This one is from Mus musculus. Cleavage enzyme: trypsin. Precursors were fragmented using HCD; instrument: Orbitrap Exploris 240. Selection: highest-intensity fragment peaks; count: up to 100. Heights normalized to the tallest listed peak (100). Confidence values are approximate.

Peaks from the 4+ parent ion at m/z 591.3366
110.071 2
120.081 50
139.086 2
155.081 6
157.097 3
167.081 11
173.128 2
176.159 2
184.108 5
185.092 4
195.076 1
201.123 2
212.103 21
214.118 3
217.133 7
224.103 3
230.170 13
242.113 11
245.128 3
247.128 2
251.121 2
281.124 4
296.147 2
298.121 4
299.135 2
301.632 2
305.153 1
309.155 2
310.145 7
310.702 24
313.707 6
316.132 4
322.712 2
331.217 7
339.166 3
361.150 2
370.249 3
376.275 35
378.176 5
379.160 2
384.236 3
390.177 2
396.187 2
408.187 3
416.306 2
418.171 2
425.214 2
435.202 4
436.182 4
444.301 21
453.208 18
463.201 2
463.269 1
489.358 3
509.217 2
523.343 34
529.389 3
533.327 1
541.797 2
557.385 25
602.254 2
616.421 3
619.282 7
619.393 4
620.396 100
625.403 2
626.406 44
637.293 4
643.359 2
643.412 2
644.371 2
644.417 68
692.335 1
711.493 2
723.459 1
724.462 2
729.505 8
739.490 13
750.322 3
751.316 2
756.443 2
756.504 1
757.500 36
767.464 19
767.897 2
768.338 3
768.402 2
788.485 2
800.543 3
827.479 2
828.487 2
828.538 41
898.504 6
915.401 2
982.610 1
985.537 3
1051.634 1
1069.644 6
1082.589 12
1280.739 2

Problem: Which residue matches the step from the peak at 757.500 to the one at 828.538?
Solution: A difference of 71.038 is observed; it matches alanine (A), residue mass 71.037.

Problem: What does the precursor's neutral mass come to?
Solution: With 1.00728 as the proton mass, (m/z − 1.00728) × 4 = 2361.317 Da.

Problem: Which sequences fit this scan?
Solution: [TMT6plex]-TLISLAPGSPNPSMFPFK[TMT6plex] - 99%

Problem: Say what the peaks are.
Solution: 120.081 (immonium F), 155.081 (internal PG), 157.097 (internal SP-CO), 167.081 (internal SP-H2O), 173.128 (internal IS-CO), 184.108 (internal PN-CO), 185.092 (internal SP), 201.123 (internal IS), 212.103 (internal PN), 217.133 (internal FP-CO), 224.103 (internal PGS-H2O), 230.170 (whole tag), 242.113 (internal PGS), 245.128 (internal FP), 281.124 (internal SPN-H2O), 298.121 (internal PSM-H2O), 299.135 (internal SPN), 309.155 (internal PNP), 310.702 (y3²⁺), 316.132 (internal PSM), 331.217 (b1), 339.166 (internal PGSP), 376.275 (y1), 384.236 (y4²⁺), 396.187 (internal SPNP), 416.306 (a2), 444.301 (b2), 453.208 (internal PGSPN), 463.201 (internal PSMF), 523.343 (y2), 529.389 (a3), 541.797 (y7²⁺), 557.385 (b3), 616.421 (a4), 620.396 (y3), 626.406 (b4-H2O), 644.417 (b4), 729.505 (a5), 739.490 (b5-H2O), 757.500 (b5), 767.464 (y4), 767.897 (y12²⁺), 768.402 (y12²⁺ 13C), 800.543 (a6), 828.538 (b6), 898.504 (y5), 982.610 (b8), 985.537 (y6), 1051.634 (b9-H2O), 1069.644 (b9), 1082.589 (y7), 1280.739 (b11)

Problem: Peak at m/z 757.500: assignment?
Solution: Ion: b5. m/z: 757.500. Corresponds to the first 5 residues (TLISL), charge 1+.